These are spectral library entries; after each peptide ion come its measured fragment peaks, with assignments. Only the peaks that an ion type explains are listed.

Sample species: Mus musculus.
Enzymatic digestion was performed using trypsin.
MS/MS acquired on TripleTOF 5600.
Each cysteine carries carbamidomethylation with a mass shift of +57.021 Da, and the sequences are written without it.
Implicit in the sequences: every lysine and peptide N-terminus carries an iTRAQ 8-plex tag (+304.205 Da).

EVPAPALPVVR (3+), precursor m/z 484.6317
141.102,30 (internal PA-CO);
158.092,11 (y1-NH3+);
169.097,35 (internal PA);
169.133,16 (internal VP-CO);
175.119,44 (y1+);
197.127,19 (internal VP);
257.162,9 (y2-NH3+);
282.182,9 (internal PAL);
296.198,6 (internal PVV);
373.260,5 (y3+);
376.246,17 (y7++);
406.259,13 (a1+);
434.252,100 (b1+);
453.283,16 (y4-NH3+);
470.307,57 (y4+);
505.324,15 (a2+);
533.321,72 (b2+);
583.394,20 (y5+);
654.431,27 (y6+);
701.402,13 (b4+);
751.484,59 (y7+);
822.519,8 (y8+);
919.578,5 (y9+)
Assignment confidence: near certain

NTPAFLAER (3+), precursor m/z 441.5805
158.090,13 (y1-NH3+);
175.118,41 (y1+);
316.165,14 (internal PAF);
358.179,8 (y3-NH3+);
375.201,24 (y3+);
391.256,12 (a1+);
419.249,100 (b1+);
488.275,27 (y4+);
502.286,20 (b2-H2O+);
520.305,15 (b2+);
599.343,5 (b3-H2O+);
617.361,5 (b3+);
635.359,41 (y5+);
688.386,12 (b4+);
706.397,32 (y6+);
803.428,20 (y7+)
Assignment confidence: near certain

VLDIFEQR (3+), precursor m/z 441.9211
158.092,33 (y1-NH3+);
175.120,60 (y1+);
201.122,24 (internal LD-CO);
229.119,21 (internal LD);
233.163,11 (internal IF-CO);
261.159,10 (internal IF);
286.147,23 (y2-NH3+);
303.177,60 (y2+);
376.285,18 (a1+);
404.279,100 (b1+);
414.205,14 (y3-H2O+);
415.194,10 (y3-NH3+);
432.224,55 (y3+);
517.358,12 (b2+);
579.288,93 (y4+);
632.388,69 (b3+);
692.366,41 (y5+);
807.405,41 (y6+)
Assignment confidence: near certain